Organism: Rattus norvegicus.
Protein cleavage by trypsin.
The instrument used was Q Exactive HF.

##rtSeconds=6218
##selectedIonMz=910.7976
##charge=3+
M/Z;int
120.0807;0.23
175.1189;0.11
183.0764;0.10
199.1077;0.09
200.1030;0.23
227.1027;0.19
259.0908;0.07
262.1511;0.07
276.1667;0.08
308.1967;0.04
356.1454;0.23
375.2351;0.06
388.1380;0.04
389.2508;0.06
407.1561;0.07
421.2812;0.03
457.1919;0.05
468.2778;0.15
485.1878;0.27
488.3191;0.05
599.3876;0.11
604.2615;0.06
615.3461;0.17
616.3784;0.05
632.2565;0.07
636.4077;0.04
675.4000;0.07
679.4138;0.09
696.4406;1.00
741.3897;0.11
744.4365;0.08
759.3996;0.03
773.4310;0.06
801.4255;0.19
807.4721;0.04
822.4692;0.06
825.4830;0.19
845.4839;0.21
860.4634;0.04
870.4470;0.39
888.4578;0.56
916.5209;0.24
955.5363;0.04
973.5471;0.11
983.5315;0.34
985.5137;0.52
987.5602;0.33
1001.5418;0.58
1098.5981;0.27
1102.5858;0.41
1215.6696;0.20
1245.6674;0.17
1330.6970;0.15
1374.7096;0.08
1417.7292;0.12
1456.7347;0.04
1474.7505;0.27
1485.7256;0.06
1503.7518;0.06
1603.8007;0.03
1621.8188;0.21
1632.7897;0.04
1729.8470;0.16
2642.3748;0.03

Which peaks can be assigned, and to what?
imm F = 120.08, y1 = 175.12, internal PE-CO = 199.11, internal PE = 227.10, internal EE = 259.09, y2 = 276.17, internal PPL = 308.20, internal PEE = 356.15, internal EEE = 388.14, y3 = 389.25, internal PPLI = 421.28, b1 = 468.28, internal PEEE = 485.19, y5 = 599.39, b2 = 615.35, internal PEEEF = 632.26, y6-NH3 = 679.41, y6 = 696.44, a3 = 773.43, b3 = 801.43, y7-H2O = 807.47, y7 = 825.48, a4 = 860.46, b4-H2O = 870.45, b4 = 888.46, a5 = 973.55, b5-H2O = 983.53, y8 = 985.51, b5 = 1001.54, b6 = 1098.60, y10 = 1245.67, y11 = 1374.71, b9 = 1485.73, y12 = 1503.75, b10 = 1632.79, y14 = 1729.85

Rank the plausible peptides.
[TMTpro]-YFWSIPEEEFLC[Carbamidomethyl]EPPLITR
Certainty: 99%

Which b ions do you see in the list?
b1, b2, b3, b4, b5, b6, b9 and b10.